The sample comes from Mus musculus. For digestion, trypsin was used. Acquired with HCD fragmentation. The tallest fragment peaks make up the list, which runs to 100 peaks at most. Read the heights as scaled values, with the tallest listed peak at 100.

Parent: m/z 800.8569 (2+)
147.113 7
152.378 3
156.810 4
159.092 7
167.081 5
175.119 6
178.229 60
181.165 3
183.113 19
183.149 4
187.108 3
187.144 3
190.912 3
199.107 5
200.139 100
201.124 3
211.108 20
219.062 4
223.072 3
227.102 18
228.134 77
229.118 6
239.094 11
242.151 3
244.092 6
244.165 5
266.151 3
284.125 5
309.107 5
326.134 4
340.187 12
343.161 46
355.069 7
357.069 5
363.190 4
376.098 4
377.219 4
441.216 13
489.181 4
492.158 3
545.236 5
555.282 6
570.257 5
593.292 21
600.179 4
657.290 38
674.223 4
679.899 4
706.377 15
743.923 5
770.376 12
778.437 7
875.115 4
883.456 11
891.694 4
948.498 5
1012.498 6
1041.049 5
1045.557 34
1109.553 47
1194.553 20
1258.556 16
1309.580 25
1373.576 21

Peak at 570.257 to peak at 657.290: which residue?
Here the gap is 87.033, a match for serine (S) with its residue mass of 87.032.

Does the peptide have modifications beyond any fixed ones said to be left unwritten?
Yes. Present: methylthio (MMTS) blocking on C4 and oxidation on M12.

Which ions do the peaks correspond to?
200.14 a2, 228.13 b2, 1109.55 y9, 343.16 b3, 657.29 y5, 1045.56 y9-CH4SO, 1309.58 y11-CH4SO, 1373.58 y11, 593.29 y5-CH4SO, 211.11 b2-NH3, 1194.55 y10-CH4SO, 183.11 int IS-H2O, 227.10 int PE, 1258.56 y10, 706.38 y6-CH4SO, 441.22 y3, 770.38 y6, 340.19 int PEL, 883.46 y7, 147.11 y1, 555.28 y9++, 229.12 int LD, 1012.50 y8, 948.50 y8-CH4SO, 570.26 y4, 199.11 int PE-CO, 489.18 int C[+45.9877]PEL, 326.13 b3-NH3, 376.10 int C[+45.9877]PE, 377.22 y3-CH4SO, 492.16 b4, 201.12 int IS

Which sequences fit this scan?
NLDC[+45.9877]PELISEFM[+15.9949]K
Confidence: 99%

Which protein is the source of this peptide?
Chromobox protein homolog 5 (Cbx5, Q61686), residues 56 to 68.

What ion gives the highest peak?
At m/z 200.139 the ion is a2, which denotes the first 2 residues (NL), charge 1+, minus CO.